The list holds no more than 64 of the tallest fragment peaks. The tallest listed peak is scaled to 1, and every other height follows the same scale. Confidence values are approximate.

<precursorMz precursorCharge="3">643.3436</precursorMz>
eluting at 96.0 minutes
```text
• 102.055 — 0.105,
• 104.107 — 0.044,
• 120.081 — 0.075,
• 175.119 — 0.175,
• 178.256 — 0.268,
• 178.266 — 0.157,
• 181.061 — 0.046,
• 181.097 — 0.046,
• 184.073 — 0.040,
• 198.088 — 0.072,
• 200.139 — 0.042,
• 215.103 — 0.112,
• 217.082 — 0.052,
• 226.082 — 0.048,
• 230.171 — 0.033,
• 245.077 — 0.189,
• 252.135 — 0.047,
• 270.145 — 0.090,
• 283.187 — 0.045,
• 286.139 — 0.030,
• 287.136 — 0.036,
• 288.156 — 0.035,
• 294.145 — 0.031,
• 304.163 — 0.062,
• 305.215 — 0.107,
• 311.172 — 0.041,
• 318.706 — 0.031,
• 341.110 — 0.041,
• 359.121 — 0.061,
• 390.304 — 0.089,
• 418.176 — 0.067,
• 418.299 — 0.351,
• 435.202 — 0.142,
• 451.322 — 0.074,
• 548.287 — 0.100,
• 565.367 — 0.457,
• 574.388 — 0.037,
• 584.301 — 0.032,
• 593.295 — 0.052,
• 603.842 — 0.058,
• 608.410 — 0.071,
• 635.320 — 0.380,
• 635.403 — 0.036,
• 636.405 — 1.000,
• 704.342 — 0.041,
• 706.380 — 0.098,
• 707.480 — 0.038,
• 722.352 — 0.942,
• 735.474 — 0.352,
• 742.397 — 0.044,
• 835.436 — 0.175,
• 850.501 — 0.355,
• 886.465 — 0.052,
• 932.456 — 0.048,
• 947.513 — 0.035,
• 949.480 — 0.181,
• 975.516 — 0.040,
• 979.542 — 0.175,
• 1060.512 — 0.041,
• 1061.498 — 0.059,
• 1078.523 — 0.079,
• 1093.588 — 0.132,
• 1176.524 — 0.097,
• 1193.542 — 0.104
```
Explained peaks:
102.055 → imm E
120.081 → imm F
175.119 → y1
215.103 → VD internal
217.082 → DE-CO internal
245.077 → DE internal
270.145 → LSS-H2O internal
286.139 → AVD internal
287.136 → y2-NH3
288.156 → LSS internal
304.163 → y2
305.215 → intact tag
341.110 → DEN-H2O internal
359.121 → DEN internal
390.304 → a1
418.176 → y3-NH3
418.299 → b1
435.202 → y3
548.287 → y4
565.367 → b2
608.410 → a3
635.320 → y5
636.405 → b3
704.342 → y6-H2O
707.480 → a4
722.352 → y6
735.474 → b4
835.436 → y7
850.501 → b5
932.456 → y8-NH3
949.480 → y8
979.542 → b6
1060.512 → y9-H2O
1061.498 → y9-NH3
1078.523 → y9
1093.588 → b7
1176.524 → y10-NH3
1193.542 → y10
Proposed peptide: (tmtpro)-IFAVDENLSSIMER
Probability: 99%
Competing matches: nothing close
Formula: C78[13C]7H139N19[15N]2O27S
Error: +2.3 ppm
Intensity explained: 81%
Bond coverage: 13 of 13
Source protein: Ubiquitin carboxyl-terminal hydrolase 15 (Usp15, Q8R5H1)
Protein's organism: Mus musculus
Order not shown by the fragments: none

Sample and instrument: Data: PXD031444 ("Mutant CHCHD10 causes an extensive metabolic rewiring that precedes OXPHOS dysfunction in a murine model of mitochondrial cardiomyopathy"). Derived from Mus musculus. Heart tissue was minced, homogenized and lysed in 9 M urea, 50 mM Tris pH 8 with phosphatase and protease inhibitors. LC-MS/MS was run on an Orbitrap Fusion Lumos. Experimental condition: material: heart. The digestion used trypsin. For these measurements the instrument was Orbitrap Fusion Lumos and fragmentation was done by HCD.